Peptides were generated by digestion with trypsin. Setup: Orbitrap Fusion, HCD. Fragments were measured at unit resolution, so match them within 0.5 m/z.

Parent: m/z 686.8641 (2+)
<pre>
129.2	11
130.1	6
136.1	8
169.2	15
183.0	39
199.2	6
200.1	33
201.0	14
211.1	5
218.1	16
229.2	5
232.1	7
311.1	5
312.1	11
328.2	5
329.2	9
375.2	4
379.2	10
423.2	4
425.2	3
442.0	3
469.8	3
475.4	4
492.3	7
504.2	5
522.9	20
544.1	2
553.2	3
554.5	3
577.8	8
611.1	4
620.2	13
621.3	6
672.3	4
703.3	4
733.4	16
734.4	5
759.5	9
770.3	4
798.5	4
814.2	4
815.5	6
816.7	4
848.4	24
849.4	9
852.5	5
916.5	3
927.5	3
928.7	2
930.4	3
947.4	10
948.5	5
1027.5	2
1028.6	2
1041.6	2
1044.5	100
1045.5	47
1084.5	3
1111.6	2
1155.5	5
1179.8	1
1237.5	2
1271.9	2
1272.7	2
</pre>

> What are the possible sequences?
(+42.01)-SAQPVDIQIFGR, 99%

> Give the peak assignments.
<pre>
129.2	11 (?)
130.1	6 (?)
136.1	8 (?)
169.2	15 (?)
183.0	39 (b2-H2O)
199.2	6 (?)
200.1	33 (?)
201.0	14 (b2)
211.1	5 (?)
218.1	16 (?)
229.2	5 (?)
232.1	7 (y2)
311.1	5 (b3-H2O)
312.1	11 (b3-NH3)
328.2	5 (?)
329.2	9 (b3)
375.2	4 (?)
379.2	10 (y3)
423.2	4 (?)
425.2	3 (?)
442.0	3 (?)
469.8	3 (?)
475.4	4 (?)
492.3	7 (y4)
504.2	5 (?)
522.9	20 (y9++)
544.1	2 (?)
553.2	3 (?)
554.5	3 (?)
577.8	8 (y10-H2O++)
611.1	4 (?)
620.2	13 (y5)
621.3	6 (y5 isotope)
672.3	4 (?)
703.3	4 (?)
733.4	16 (y6)
734.4	5 (y6 isotope)
759.5	9 (?)
770.3	4 (?)
798.5	4 (?)
814.2	4 (?)
815.5	6 (?)
816.7	4 (?)
848.4	24 (y7)
849.4	9 (y7 isotope)
852.5	5 (?)
916.5	3 (?)
927.5	3 (?)
928.7	2 (?)
930.4	3 (y8-NH3)
947.4	10 (y8)
948.5	5 (y8 isotope)
1027.5	2 (y9-NH3)
1028.6	2 (?)
1041.6	2 (?)
1044.5	100 (y9)
1045.5	47 (y9 isotope)
1084.5	3 (?)
1111.6	2 (?)
1155.5	5 (y10-NH3)
1179.8	1 (?)
1237.5	2 (?)
1271.9	2 (?)
1272.7	2 (?)
</pre>

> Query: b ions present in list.
b2 and b3.

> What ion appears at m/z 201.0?
For m/z 201.0, the assignment is b2: the first 2 residues (SA), charge 1+.

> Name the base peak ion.
The ion y9 accounts for m/z 1044.5: the last 9 residues (PVDIQIFGR), charge 1+.

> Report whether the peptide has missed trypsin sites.
No.